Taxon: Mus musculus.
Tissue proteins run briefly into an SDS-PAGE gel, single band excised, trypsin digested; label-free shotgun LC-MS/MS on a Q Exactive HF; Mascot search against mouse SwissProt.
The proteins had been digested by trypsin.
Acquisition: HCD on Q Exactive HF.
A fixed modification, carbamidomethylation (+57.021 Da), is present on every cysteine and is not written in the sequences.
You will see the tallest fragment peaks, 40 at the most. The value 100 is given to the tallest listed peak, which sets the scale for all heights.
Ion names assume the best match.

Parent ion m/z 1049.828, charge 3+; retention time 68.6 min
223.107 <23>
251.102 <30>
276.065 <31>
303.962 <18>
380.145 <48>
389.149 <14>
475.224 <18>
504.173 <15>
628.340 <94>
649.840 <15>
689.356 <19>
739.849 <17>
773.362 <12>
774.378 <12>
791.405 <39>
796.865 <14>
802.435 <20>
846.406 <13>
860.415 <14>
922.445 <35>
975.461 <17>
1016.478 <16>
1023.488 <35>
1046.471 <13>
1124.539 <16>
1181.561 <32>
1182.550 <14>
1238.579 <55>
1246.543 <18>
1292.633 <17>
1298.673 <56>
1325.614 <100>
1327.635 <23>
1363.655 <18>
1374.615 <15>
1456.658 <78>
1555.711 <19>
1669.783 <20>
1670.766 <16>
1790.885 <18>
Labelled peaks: 628.340 is y6, 791.405 is y7, 922.445 is y8, 1023.488 is y9, 1124.539 is y10, 1181.561 is y11, 1238.579 is y12, 1325.614 is y13, 1456.658 is y14, 1555.711 is y15, 1669.783 is y16, 276.065 is b2, 389.149 is b3, 504.173 is b4, 773.362 is b6, 1016.478 is b8, 1292.633 is b10, 1363.655 is b11, 739.849 is b12^2, 796.865 is b13^2, 846.406 is b14^2, 774.378 is y7-17
Top hit: CDIDIRKDLYAN(+0.98)NVMSGGTTMYPGIADR
Probability: 0.90
Also possible: CDIDIRKDLYANN(+0.98)VMSGGTTMYPGIADR (0.05)
Explained intensity: 64% | Backbone bonds with an ion: 18 of 27 | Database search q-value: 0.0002 | Source protein: Actin, alpha skeletal muscle (Acta1, P68134) | Measured neutral mass: 3146.462 Da | Order not shown by the fragments: C1-D2, I5-R6, K7-D8, L9-Y10, P23-R28